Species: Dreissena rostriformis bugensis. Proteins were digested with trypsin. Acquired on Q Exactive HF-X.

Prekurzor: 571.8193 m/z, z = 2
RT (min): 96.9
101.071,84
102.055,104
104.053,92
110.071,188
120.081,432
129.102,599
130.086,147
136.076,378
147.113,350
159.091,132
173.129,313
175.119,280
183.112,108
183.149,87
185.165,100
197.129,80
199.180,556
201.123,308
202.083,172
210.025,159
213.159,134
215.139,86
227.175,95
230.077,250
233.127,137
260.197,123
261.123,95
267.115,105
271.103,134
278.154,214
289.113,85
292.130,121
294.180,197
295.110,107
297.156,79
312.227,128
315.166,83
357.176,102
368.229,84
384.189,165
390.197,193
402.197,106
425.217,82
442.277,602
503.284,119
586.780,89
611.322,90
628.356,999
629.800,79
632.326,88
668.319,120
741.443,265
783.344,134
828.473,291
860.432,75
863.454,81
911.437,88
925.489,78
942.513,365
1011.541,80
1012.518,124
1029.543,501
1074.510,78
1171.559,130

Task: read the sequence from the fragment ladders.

The precursor m/z of 571.8193 at charge 2+ translates to a neutral mass of 1141.624 Da.

y ions: C-terminus first, starting mass water plus a proton (19.018):
y1 175.119: +156.101 = R
y? 442.277: +267.158 = residues not identified by this step
y? 628.356: +186.079 = W
y? 741.443: +113.087 = L/I
y? 828.473: +87.030 = S
y? 942.513: +114.040 = N
y? 1029.543: +87.030 = S
Intact peptide (MH+) less the final y ion: 113.09 = L/I

The b series is read from the N-terminus and starts from a proton (1.007):
b2 201.123: +200.116 = possibly L/I + S, or T + V
b3 315.166: +114.043 = N
b4 402.197: +87.031 = S

Sequence with mass gaps: LSNSLW(267.158 Da)R. I and L are not distinguished.

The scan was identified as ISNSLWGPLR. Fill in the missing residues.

GPL accounts for the 267.158 gap (calc. 267.158).
Whole peptide: calculated 1141.624 Da, measured 1141.624.

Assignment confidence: 99%
Ions assigned: 159.09 is imm(W), 173.13 is a2, 175.12 is y1, 183.11 is b2-H2O, 201.12 is b2, 202.08 is int SN, 271.10 is int SNS-H2O, 289.11 is int SNS, 297.16 is b3-H2O, 315.17 is b3, 368.23 is y3-NH3, 384.19 is b4-H2O, 402.20 is b4, 442.28 is y4, 628.36 is y5, 741.44 is y6, 828.47 is y7, 925.49 is y8-NH3, 942.51 is y8, 1011.54 is y9-H2O, 1012.52 is y9-NH3, 1029.54 is y9
Likely also present: LINDSPYKDGWMFK/3 at m/z 571.95, with 147.11 is y1, 227.18 is b2, 294.18 is y2, 668.32 is y5, 783.34 is y6, 1074.51 is y8, 1171.56 is y9